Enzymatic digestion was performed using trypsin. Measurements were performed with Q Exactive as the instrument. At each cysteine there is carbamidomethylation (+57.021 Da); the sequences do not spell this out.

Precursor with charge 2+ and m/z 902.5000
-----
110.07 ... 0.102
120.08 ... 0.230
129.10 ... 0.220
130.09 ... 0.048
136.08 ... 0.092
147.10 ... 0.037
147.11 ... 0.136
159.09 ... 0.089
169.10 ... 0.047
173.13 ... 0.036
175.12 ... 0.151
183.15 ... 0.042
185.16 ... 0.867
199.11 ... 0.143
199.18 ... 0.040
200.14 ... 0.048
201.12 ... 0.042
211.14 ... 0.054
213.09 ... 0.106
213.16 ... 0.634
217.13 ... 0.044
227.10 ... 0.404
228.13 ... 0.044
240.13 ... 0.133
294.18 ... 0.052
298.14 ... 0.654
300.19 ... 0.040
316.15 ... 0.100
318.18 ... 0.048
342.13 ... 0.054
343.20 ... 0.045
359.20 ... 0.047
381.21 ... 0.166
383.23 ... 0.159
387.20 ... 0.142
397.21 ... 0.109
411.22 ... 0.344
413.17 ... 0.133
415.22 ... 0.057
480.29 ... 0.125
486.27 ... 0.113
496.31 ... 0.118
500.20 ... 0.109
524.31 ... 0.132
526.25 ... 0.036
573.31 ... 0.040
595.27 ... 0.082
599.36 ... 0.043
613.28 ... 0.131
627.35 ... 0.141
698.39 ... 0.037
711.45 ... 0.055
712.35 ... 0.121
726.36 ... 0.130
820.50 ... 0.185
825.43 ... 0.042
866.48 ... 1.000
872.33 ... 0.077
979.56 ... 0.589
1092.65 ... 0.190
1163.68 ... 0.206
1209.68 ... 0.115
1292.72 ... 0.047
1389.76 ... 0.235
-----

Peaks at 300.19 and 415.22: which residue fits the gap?
The gap is 115.03, which matches aspartate (D), residue mass 115.03.

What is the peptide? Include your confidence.
- VLSDPEAILPAAFVSFK	very high

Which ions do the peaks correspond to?
- immonium F, 120.08
- y1-H2O+, 129.10
- y1-NH3+, 130.09
- y1+, 147.11
- internal PA, 169.10
- internal LS-CO, 173.13
- internal LP-CO, 183.15
- a2+, 185.16
- internal PE-CO, 199.11
- internal LS, 201.12
- internal LP, 211.14
- internal DP, 213.09
- b2+, 213.16
- internal PE, 227.10
- internal PAA, 240.13
- y2+, 294.18
- internal PEA, 298.14
- b3+, 300.19
- internal LSD, 316.15
- internal AFV, 318.18
- internal DPE, 342.13
- y3+, 381.21
- internal PAAF, 387.20
- b4-H2O+, 397.21
- internal PEAI, 411.22
- internal DPEA, 413.17
- b4+, 415.22
- y4+, 480.29
- internal PAAFV, 486.27
- internal PEAIL, 524.31
- internal PAAFVS, 573.31
- y5+, 627.35
- y6+, 698.39
- b7+, 712.35
- b8+, 825.43
- y8+, 866.48
- y9+, 979.56
- y10+, 1092.65
- y11+, 1163.68
- y12+, 1292.72

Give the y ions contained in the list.
y1, y2, y3, y4, y5, y6, y8, y9, y10, y11 and y12.